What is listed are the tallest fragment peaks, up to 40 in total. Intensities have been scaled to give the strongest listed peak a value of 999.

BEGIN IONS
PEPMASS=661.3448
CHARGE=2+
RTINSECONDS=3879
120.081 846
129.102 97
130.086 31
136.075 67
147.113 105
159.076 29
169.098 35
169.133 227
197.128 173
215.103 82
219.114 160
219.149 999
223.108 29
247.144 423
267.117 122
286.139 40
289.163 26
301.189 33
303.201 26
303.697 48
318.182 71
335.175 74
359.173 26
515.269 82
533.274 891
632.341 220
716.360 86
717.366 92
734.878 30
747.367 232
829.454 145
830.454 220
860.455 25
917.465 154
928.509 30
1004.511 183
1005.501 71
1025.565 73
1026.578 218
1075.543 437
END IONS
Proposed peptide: FVASGIDVPTGMK
Confidence in the match: 99%
Modifications: none | Theoretical neutral mass: 1320.6748 Da | Bonds covered: 9 of 12 | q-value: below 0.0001
Fragment assignments: 219.149 -> a2, 533.274 -> y5, 120.081 -> imm(F), 1075.543 -> y11, 247.144 -> b2, 747.367 -> y7, 169.133 -> int(VP-CO), 632.341 -> y6, 1004.511 -> y10, 197.128 -> int(VP), 917.465 -> y9, 147.113 -> y1, 129.102 -> y1-H2O, 515.269 -> y5-H2O, 215.103 -> int(DV), 335.175 -> y3, 318.182 -> b3, 286.139 -> int(GID), 130.086 -> y1-NH3, 159.076 -> int(AS), 860.455 -> y8

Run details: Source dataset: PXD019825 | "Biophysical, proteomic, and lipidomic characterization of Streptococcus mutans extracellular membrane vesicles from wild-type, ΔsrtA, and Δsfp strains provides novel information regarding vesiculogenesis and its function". The sample material stems from Streptococcus mutans serotype C. Recorded for this sample: material: cytoplasmic membrane; medium: Terleckyj defined medium; genotype: sfp deletion. Protein digestion was performed with trypsin. MS used: Q Exactive HF.